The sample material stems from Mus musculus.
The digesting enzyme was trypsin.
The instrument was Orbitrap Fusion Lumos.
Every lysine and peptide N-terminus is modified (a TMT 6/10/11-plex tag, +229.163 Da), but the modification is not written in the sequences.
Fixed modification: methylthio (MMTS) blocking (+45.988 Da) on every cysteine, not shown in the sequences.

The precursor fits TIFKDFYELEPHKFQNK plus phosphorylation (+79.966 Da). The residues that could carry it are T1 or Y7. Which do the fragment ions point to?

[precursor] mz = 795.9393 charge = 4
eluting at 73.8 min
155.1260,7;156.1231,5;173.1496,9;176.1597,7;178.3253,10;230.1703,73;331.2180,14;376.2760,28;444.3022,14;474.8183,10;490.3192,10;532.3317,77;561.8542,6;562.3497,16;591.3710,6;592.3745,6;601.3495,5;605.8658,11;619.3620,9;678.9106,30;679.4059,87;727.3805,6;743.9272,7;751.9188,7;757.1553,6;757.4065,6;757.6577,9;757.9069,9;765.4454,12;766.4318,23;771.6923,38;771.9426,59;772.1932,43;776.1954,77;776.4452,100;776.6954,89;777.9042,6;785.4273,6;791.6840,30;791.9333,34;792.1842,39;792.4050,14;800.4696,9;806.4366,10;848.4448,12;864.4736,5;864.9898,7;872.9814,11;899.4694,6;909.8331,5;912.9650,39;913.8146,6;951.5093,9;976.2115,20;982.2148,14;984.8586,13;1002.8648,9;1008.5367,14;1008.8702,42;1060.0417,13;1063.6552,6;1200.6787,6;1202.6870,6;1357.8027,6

There is a fit between b1 at 331.2180, b2 at 444.3022 and b5^2 at 532.3317 and Y7, and none between b1 at 331.2180, b2 at 444.3022 and b5^2 at 532.3317 and T1. It is on Y7, making the peptide TIFKDFY(ph)ELEPHKFQNK.

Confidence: 99%
What each peak is:
230.1703 cleaved tag
331.2180 b1
376.2760 y1
444.3022 b2
474.8183 b4^2
490.3192 y2
532.3317 b5^2
561.8542 y5^2
591.3710 b3
592.3745 PHK internal
601.3495 y3-NH3
605.8658 b6^2
678.9106 y7^2
727.3805 b7^2
765.4454 y4
791.6840 parent-NH3^4
791.9333 parent-NH3^4 isotope
792.1842 parent-NH3^4 2nd isotope
848.4448 b9^2
912.9650 b10^2
1063.6552 b5